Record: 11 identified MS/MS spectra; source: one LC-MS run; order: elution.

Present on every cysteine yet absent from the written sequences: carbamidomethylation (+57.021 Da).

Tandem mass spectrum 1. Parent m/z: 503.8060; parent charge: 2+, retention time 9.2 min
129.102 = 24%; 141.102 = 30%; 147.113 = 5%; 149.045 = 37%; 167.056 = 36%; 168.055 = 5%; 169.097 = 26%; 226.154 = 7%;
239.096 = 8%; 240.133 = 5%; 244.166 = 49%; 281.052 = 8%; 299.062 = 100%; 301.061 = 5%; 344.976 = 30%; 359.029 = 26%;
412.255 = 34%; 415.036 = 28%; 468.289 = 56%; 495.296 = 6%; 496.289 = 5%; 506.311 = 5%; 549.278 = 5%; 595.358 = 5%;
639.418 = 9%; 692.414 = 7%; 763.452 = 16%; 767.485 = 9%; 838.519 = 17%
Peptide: APAQKVPAPK (firm)
Explained intensity: 52% | Backbone bonds with an ion: 9 of 9
Interpreted peaks: 129.102 [y1-H2O]; 141.102 [a2]; 147.113 [y1]; 169.097 [b2]; 226.154 [y2-H2O]; 240.133 [b3]; 244.166 [y2]; 412.255 [y4]; 468.289 [y9++]; 495.296 [parent-NH3++]; 496.289 [b5]; 595.358 [b6]; 639.418 [y6]; 692.414 [b7]; 763.452 [b8]; 767.485 [y7]; 838.519 [y8]

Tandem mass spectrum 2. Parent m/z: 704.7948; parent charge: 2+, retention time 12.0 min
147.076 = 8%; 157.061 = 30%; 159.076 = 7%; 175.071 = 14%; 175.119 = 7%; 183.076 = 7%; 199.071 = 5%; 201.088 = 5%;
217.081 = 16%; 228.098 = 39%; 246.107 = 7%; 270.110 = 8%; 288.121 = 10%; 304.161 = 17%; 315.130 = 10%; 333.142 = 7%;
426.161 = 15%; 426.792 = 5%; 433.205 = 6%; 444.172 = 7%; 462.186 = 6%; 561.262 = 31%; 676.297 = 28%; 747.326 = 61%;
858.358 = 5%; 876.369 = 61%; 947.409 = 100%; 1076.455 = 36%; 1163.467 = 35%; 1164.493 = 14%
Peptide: SSASEAEADQEER (firm)
Explained intensity: 94% | Backbone bonds with an ion: 11 of 12 | From protein: LIM domain and actin binding 1 (LIMA1, A0A8C0PHB9) | Protein's organism: Canis lupus
Interpreted peaks: 147.076 [a2]; 157.061 [b2-H2O]; 159.076 [SA internal]; 175.071 [b2]; 175.119 [y1]; 183.076 [EA-H2O internal]; 199.071 [SE-H2O internal]; 201.088 [EA internal]; 217.081 [SE internal]; 228.098 [b3-H2O]; 246.107 [b3]; 270.110 [ASE-H2O internal]; 288.121 [ASE internal]; 304.161 [y2]; 315.130 [b4-H2O]; 333.142 [b4]; 433.205 [y3]; 444.172 [b5-H2O]; 462.186 [b5]; 561.262 [y4]; 676.297 [y5]; 747.326 [y6]; 858.358 [y7-H2O]; 876.369 [y7]; 947.409 [y8]; 1076.455 [y9]; 1163.467 [y10]

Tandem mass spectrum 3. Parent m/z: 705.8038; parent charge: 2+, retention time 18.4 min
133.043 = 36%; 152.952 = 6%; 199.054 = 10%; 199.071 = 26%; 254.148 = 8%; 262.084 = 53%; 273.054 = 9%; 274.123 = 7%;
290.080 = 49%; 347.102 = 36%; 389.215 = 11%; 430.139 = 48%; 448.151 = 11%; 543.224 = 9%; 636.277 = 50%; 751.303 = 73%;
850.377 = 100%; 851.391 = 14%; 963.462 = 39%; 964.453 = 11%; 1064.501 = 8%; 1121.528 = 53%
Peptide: CEGTIVDCSNQK (firm)
Explained intensity: 86% | Backbone bonds with an ion: 7 of 11
Interpreted peaks: 133.043 [a1]; 262.084 [a2]; 290.080 [b2]; 347.102 [b3]; 389.215 [y3]; 430.139 [b4-H2O]; 448.151 [b4]; 543.224 [b5-H2O]; 636.277 [y5]; 751.303 [y6]; 850.377 [y7]; 963.462 [y8]; 1064.501 [y9]; 1121.528 [y10]

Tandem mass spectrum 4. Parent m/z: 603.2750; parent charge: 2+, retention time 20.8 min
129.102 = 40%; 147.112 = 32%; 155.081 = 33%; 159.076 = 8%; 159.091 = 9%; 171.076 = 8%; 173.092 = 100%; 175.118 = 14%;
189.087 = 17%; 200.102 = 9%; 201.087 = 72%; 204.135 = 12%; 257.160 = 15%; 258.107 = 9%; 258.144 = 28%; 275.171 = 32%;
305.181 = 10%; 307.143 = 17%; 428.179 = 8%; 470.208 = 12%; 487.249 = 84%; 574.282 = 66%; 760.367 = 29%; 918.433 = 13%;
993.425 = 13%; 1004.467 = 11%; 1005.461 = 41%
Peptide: AESGTWSPDQK (firm)
Explained intensity: 78% | Backbone bonds with an ion: 7 of 10 | From protein: Pro-epidermal growth factor (EGF, A0A8P0SGL1) | Protein's organism: Canis lupus
Interpreted peaks: 129.102 [y1-H2O]; 147.112 [y1]; 159.076 [GT internal]; 159.091 [immonium W]; 173.092 [a2]; 201.087 [b2]; 257.160 [y2-H2O]; 258.144 [y2-NH3]; 275.171 [y2]; 428.179 [b5-H2O]; 487.249 [y4]; 574.282 [y5]; 760.367 [y6]; 918.433 [y8]; 1005.461 [y9]

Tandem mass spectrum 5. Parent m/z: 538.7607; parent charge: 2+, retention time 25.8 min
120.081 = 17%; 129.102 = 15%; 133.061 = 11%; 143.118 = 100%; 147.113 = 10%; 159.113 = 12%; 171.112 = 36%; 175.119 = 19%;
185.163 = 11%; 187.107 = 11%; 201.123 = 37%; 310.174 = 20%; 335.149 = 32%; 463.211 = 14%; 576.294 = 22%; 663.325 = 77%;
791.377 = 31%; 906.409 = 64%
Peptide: GLDQSLQCR (firm)
Explained intensity: 80% | Backbone bonds with an ion: 7 of 8
Interpreted peaks: 143.118 [a2]; 171.112 [b2]; 175.119 [y1]; 201.123 [SL internal]; 335.149 [y2]; 463.211 [y3]; 576.294 [y4]; 663.325 [y5]; 791.377 [y6]; 906.409 [y7]

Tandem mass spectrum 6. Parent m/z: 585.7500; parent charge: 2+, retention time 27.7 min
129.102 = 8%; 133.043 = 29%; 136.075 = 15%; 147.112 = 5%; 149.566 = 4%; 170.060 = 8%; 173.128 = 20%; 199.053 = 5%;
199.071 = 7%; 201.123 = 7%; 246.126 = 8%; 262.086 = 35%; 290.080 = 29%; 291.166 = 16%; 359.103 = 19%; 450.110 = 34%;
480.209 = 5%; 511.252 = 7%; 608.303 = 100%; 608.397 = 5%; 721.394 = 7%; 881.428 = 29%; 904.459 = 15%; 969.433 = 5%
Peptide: CECLPGYSGK (firm)
Explained intensity: 74% | Backbone bonds with an ion: 6 of 9
Interpreted peaks: 129.102 [y1-H2O]; 133.043 [a1]; 136.075 [immonium Y]; 147.112 [y1]; 262.086 [a2]; 290.080 [b2]; 291.166 [y3]; 450.110 [b3]; 511.252 [y5]; 608.303 [y6]; 721.394 [y7]; 881.428 [y8]

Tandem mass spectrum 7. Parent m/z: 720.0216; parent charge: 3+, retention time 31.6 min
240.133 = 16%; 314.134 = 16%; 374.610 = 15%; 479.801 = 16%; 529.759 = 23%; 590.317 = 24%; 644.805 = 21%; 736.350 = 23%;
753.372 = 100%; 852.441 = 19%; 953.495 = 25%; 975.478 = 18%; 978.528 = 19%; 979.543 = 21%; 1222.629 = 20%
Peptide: KSTSASSSPAATETVYSEVQK (good)
Explained intensity: 72% | Backbone bonds with an ion: 6 of 20 | From protein: CEA cell adhesion molecule 1 (CEACAM1, A0A8P0NP57) | Protein's organism: Canis lupus
Interpreted peaks: 240.133 [PAA internal]; 529.759 [b12-H2O++]; 590.317 [y5]; 644.805 [b14-H2O++]; 736.350 [b8]; 753.372 [y6]; 852.441 [y7]; 953.495 [y8]; 975.478 [b11]

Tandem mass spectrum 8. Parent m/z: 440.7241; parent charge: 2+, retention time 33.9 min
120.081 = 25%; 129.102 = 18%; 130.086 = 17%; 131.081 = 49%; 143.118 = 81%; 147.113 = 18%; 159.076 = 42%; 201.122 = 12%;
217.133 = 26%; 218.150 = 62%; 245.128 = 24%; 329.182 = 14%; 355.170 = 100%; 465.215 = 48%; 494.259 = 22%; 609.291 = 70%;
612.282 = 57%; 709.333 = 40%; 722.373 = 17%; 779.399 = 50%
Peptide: TGLDFEAK (firm)
Explained intensity: 53% | Backbone bonds with an ion: 6 of 7 | From protein: Cadherin 3 (CDH3, A0A8I3NT32) | Protein's organism: Canis lupus
Interpreted peaks: 120.081 [immonium F]; 129.102 [y1-H2O]; 130.086 [y1-NH3]; 131.081 [a2]; 147.113 [y1]; 159.076 [b2]; 201.122 [y2-NH3]; 218.150 [y2]; 329.182 [y3-H2O]; 494.259 [y4]; 609.291 [y5]; 722.373 [y6]; 779.399 [y7]

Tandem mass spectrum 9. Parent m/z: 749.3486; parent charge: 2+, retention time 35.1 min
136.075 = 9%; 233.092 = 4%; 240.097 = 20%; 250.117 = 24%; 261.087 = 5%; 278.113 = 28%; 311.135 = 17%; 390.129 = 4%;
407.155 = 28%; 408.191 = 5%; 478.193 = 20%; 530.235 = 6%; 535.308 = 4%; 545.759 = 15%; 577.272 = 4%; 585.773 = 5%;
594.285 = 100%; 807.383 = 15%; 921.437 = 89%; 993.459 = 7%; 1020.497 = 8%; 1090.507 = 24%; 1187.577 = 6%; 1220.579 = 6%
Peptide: NYEAVPCESTISK (good)
Explained intensity: 50% | Backbone bonds with an ion: 5 of 12 | From protein: Adhesion G-protein coupled receptor G6 (ADGRG6, A0A8C0Q4Y4) | Protein's organism: Canis lupus
Interpreted peaks: 136.075 [immonium Y]; 250.117 [a2]; 261.087 [b2-NH3]; 278.113 [b2]; 390.129 [b3-NH3]; 407.155 [b3]; 478.193 [b4]; 535.308 [y5]; 921.437 [y8]; 1020.497 [y9]; 1220.579 [y11]

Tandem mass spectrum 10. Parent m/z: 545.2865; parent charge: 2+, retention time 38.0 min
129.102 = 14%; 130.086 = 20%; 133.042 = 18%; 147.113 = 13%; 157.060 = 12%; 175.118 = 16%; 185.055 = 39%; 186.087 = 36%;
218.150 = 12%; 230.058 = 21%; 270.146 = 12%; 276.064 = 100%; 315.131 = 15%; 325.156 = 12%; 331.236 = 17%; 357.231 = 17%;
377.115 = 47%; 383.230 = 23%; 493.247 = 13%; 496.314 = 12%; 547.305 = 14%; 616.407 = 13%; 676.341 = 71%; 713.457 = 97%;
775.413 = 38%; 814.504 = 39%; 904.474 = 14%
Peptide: CDTPATLLAK (firm)
Explained intensity: 60% | Backbone bonds with an ion: 6 of 9 | From protein: Integrin beta (ITGB6, A0A8C0NCE4) | Protein's organism: Canis lupus
Interpreted peaks: 129.102 [y1-H2O]; 130.086 [y1-NH3]; 133.042 [a1]; 147.113 [y1]; 218.150 [y2]; 270.146 [TPA internal]; 276.064 [b2]; 331.236 [y3]; 357.231 [y7++]; 377.115 [b3]; 383.230 [PATL internal]; 496.314 [PATLL internal]; 616.407 [y6]; 713.457 [y7]; 814.504 [y8]

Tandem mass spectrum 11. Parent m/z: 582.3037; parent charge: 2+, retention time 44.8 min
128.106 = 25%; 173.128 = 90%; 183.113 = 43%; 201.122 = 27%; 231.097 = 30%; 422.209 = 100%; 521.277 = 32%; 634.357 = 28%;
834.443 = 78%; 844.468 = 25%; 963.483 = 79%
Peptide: VTEAEIVSMGK (firm)
Explained intensity: 91% | Backbone bonds with an ion: 5 of 10 | From protein: Filamin B (FLNB, A0A8C0PEU4) | Protein's organism: Canis lupus
Interpreted peaks: 173.128 [a2]; 183.113 [b2-H2O]; 201.122 [b2]; 231.097 [TE internal]; 422.209 [y4]; 521.277 [y5]; 634.357 [y6]; 834.443 [y8]; 963.483 [y9]

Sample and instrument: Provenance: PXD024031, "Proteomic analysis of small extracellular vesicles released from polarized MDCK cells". The analysed material came from Canis lupus familiaris. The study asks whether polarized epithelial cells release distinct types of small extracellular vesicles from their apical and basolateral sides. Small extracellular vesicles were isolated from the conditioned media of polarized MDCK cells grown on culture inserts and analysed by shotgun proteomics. Serum-free media cleared by stepwise centrifugation and 0.22 µm filtration; sEVs pelleted by ultracentrifugation (P100); TCA precipitation; DTT/iodoacetic acid; trypsin; SCX and C18 tip cleanup; EASY-nLC 1200 with Q Exactive Plus, data-dependent MS/MS. The sample: strain: MDCK; material: small extracellular vesicles (100,000 g pellet) from conditioned medium; medium: culture medium without fetal bovine serum. The peptides result from digestion with trypsin.